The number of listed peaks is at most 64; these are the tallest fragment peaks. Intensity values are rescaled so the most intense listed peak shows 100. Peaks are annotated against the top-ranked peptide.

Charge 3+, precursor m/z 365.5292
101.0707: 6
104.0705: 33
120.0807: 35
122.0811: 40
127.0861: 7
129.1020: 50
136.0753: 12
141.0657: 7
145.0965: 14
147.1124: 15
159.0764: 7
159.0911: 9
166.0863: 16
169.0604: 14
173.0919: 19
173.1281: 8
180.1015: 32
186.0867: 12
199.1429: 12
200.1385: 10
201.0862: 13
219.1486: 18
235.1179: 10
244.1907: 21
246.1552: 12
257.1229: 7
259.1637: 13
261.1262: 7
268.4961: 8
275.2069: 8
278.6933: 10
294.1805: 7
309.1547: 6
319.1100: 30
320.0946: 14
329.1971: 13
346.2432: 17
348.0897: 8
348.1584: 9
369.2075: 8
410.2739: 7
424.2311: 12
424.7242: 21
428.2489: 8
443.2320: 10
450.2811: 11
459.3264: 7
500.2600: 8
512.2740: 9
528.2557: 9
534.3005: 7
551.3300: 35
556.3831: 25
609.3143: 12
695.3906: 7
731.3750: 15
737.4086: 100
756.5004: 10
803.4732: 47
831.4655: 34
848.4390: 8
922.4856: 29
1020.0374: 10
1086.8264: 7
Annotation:
y1 +K: 147.1124
y2 +F: 294.1805
y3 +R: 450.2811
y4 +T: 551.3300
y5 +W: 737.4086
y5²⁺: 369.2075
y7 +GQ: 922.4856
y8²⁺ +T: 512.2740
b2 +AT: 173.0919
y1-H2O: 129.1020
y4-NH3: 534.3005
y6-NH3: 848.4390
y6-H2O²⁺: 424.2311
y6-NH3²⁺: 424.7242
a2: 145.0965
immonium Q: 101.0707
immonium F: 120.0807
immonium W: 159.0911
Possible identities:
1. ATGQWTRFK [firm]
Modifications: none | Formula: C50H75N15O13 | Mass error: -1.0 ppm | Share of listed intensity explained: 38% | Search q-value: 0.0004 | Organism: Homo sapiens | Observed mass: 1093.566 Da | Stretches of unproven order: G3-Q4

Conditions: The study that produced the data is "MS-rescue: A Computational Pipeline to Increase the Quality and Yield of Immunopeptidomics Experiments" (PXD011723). The sample analysed here came from Homo sapiens. Experimental condition: strain: Jurkat; material: cells; health: T-cell acute lymphoblastic leukemia; treatment: lysis with sodium deoxycholate; dose: 0.25% (w/v); extract: HLA class I immunoprecipitation (W6/32); fraction: pooled odd fractions. The analysis was done without digesting the sample with a protease. Recorded on Orbitrap Fusion Lumos.